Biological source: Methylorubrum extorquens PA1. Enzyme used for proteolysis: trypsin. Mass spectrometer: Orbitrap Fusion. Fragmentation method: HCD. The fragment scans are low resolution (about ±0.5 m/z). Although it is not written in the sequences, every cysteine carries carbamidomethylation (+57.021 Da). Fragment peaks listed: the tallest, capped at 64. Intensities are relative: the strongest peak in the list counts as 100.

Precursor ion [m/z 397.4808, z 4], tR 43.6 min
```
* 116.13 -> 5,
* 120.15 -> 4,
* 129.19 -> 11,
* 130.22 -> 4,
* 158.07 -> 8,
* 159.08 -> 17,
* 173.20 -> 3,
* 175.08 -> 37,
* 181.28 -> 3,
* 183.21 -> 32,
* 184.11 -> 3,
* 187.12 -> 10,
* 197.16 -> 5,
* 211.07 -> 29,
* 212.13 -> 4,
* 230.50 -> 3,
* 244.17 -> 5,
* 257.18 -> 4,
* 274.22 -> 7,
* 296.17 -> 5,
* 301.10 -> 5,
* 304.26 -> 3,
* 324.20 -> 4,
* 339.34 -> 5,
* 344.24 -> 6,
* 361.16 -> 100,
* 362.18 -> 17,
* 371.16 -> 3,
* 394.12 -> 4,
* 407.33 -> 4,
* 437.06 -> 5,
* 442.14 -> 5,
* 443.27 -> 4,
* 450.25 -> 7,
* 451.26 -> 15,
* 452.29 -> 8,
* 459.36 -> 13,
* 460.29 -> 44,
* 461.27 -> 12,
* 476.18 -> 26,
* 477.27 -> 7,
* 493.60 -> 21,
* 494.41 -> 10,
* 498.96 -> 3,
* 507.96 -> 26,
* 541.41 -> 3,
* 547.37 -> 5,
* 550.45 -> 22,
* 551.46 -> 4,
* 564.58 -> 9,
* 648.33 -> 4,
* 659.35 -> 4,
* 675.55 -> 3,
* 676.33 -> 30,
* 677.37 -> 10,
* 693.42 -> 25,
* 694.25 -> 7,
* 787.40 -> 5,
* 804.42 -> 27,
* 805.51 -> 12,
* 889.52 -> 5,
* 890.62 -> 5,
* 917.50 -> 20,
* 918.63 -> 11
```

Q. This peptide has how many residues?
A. A total of 14 residues.

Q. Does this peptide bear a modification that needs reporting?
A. None to report.

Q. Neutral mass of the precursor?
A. Computed: 1585.894 Da. Method: (m/z − 1.00728) × 4.

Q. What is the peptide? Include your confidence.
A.
  RFGDAEKPLLVSVR (prob. 0.99)

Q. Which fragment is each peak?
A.
y3 or b3: 361.16
y4: 460.29
y1: 175.08
b6: 676.33
b7: 804.42
b4: 476.18
b9 2+: 507.96
b8 2+: 451.26
b7 13C: 805.51
y4 13C: 461.27
b6 13C: 677.37
b10 2+: 564.58
y1-NH3: 158.07
b4 13C: 477.27
imm(F): 120.15
b2: 304.26

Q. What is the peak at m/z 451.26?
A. The annotation at m/z 451.26 is b8 2+, which stands for the first 8 residues (RFGDAEKP), charge 2+.

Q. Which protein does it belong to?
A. Pyruvate, phosphate dikinase (ppdK, A0A1P8QT29), residues 83 to 96; it is shared, with other genes numbering 1.

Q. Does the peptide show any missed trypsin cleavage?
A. 1 missed, following R1.

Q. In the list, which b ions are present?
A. b2, b4, b6, b7, b8, b9 and b10.